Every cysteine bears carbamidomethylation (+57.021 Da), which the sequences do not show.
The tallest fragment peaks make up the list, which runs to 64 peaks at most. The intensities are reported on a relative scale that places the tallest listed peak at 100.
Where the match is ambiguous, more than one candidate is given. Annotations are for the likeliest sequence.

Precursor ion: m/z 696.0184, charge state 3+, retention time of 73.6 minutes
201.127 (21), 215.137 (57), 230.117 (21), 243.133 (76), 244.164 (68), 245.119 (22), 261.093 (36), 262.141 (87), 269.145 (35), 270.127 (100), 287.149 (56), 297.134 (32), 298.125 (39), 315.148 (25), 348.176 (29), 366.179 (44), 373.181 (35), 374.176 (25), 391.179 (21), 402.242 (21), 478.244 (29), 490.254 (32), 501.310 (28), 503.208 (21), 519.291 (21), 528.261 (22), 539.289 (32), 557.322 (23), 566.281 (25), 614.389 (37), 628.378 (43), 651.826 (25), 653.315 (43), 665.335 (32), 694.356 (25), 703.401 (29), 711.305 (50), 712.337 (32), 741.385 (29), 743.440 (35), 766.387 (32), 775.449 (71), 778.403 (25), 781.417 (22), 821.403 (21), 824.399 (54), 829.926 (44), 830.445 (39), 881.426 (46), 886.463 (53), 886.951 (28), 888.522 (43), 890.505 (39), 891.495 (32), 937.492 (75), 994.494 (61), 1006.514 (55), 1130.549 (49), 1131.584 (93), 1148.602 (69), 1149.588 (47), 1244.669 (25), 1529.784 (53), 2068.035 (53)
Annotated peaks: 262.14 y_2 +DK, 391.18 y_3 +E, 490.25 y_4 +V, 653.32 y_5 +Y, 766.39 y_6 +I, 881.43 y_7 +D, 994.49 y_8 +L, 1131.58 y_9 +H, 566.28 y_9 2+, 1244.67 y_10 +L, 1529.78 y_13 +GDL, 829.93 y_14 2+ +E, 886.46 y_15 2+ +I, 315.15 b_2 +QW, 821.40 y_14-NH3 2+, 297.13 b_2-H2O, 711.31 b_6-H2O, 824.40 b_7-H2O, 937.49 b_8-H2O, 651.83 b_11-H2O 2+, 287.15 a_2, 366.18 int(HLD)
First choice: QWIEGDLLHLDIYVEDK
Estimated probability: 0.99
Mass error: -4.1 ppm | Share of listed intensity explained: 38% | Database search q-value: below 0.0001 | Precursor neutral mass: 2085.033 Da | Order not shown by the fragments: Q1-W2, G5-L7, D16-K17

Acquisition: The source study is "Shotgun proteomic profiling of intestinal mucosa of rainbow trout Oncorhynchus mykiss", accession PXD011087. Source species: Oncorhynchus mykiss. Posterior intestinal mucosa scraped, pooled from 3 fish, lysed in urea/thiourea/CHAPS buffer, FASP digestion with trypsin/Lys-C, iRT peptides spiked; microflow C18 LC on TripleTOF 5600+, information-dependent acquisition (Top-40) for library, SWATH for quantification. Conditions of this sample: material: posterior intestinal mucosa; treatment: Yersinia ruckeri biotype 2 (A7959-11) bath exposure; time: 3 days post exposure; extract: FASP tryptic digest. Cleavage enzyme: trypsin. Spectra were acquired on TripleTOF 5600.